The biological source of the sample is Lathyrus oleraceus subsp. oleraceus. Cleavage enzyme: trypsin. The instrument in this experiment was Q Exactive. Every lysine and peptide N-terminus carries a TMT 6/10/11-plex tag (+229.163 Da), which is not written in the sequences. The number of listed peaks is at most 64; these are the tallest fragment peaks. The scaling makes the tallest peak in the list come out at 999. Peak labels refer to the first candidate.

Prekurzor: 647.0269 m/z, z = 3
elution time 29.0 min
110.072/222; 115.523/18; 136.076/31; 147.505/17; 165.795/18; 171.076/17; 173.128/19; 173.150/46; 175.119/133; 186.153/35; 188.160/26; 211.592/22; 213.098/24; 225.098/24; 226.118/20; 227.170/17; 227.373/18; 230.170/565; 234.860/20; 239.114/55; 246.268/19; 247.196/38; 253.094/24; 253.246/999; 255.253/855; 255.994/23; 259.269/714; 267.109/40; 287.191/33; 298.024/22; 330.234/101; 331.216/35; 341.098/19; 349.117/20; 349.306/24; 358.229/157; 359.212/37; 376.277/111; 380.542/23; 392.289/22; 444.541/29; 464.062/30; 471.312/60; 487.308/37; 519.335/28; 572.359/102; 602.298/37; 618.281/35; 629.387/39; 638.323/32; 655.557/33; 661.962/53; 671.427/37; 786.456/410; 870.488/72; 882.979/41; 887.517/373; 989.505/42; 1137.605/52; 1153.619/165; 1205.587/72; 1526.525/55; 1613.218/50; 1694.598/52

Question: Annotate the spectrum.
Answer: y1 = 175.119, y3(2+) = 331.216, y5 = 887.517, y7 = 1153.619, b1 = 358.229, b2 = 471.312, b3 = 572.359, b4 = 671.427, b5 = 786.456, b11(2+) = 882.979, y5-17 = 870.488, a1 = 330.234, imm H = 110.072, intact tag = 230.170

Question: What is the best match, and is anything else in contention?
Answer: QLTVDHEPEKER
Conf.: firm, 99%

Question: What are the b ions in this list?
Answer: b1, b2, b3, b4, b5 and b11.

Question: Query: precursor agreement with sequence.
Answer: The calculated m/z equals 647.0265; accordingly, the error equals +0.6 ppm.